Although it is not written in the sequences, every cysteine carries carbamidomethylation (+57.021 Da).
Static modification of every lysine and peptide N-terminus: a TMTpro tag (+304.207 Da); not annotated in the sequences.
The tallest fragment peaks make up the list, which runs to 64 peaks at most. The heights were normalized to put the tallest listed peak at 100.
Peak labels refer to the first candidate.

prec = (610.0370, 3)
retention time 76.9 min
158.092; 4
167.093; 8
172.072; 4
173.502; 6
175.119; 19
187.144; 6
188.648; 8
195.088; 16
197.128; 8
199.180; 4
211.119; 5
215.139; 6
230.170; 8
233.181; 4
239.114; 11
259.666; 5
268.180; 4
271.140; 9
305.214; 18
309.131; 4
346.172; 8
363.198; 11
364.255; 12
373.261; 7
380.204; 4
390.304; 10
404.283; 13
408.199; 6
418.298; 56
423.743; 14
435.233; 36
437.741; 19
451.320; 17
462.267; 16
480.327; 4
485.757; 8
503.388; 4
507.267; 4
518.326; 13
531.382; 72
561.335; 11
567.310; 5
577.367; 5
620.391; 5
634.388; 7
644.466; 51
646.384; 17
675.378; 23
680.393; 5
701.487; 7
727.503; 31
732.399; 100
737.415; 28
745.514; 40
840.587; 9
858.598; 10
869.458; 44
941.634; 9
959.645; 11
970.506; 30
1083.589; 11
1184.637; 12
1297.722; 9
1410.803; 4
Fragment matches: 175.119 is y1 | 363.198 is y3 | 462.267 is y4 | 561.335 is y5 | 675.378 is y6 | 732.399 is y7 | 869.458 is y8 | 435.233 is y8^2 | 970.506 is y9 | 485.757 is y9^2 | 1083.589 is y10 | 1184.637 is y11 | 1297.722 is y12 | 1410.803 is y13 | 418.298 is b1 | 531.382 is b2 | 644.466 is b3 | 745.514 is b4 | 858.598 is b5 | 959.645 is b6 | 577.367 is b8^2 | 634.388 is b9^2 | 158.092 is y1-NH3 | 346.172 is y3-NH3 | 727.503 is b4-H2O | 840.587 is b5-H2O | 941.634 is b6-H2O | 390.304 is a1 | 503.388 is a2 | 167.093 is internal-HG-CO | 172.072 is internal-GN | 187.144 is internal-LT-CO | 195.088 is internal-HG | 197.128 is internal-LT-H2O | 211.119 is internal-TH-CO | 215.139 is internal-LT | 239.114 is internal-TH | 271.140 is internal-GNV | 309.131 is internal-HGN | 408.199 is internal-HGNV | 305.214 is tag ion
Proposed sequence: LILTLTHGNVVSTR [0.99]
Mods: only the fixed ones | Chemical formula: C75[13C]7H143N21[15N]2O23 | Calculated mass: 1827.0903 Da | Intensity explained: 78% | Backbone bonds with an ion: 12 of 13 | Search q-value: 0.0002 | Organism: Rattus norvegicus | Observed mass: 1827.089 Da | Order not shown by the fragments: S12-T13

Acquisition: The sample originates from Rattus norvegicus. Recorded for this sample: material: whole brain. Cleaved with trypsin. The mass spectrometer used was Orbitrap Fusion, with HCD as the fragmentation method.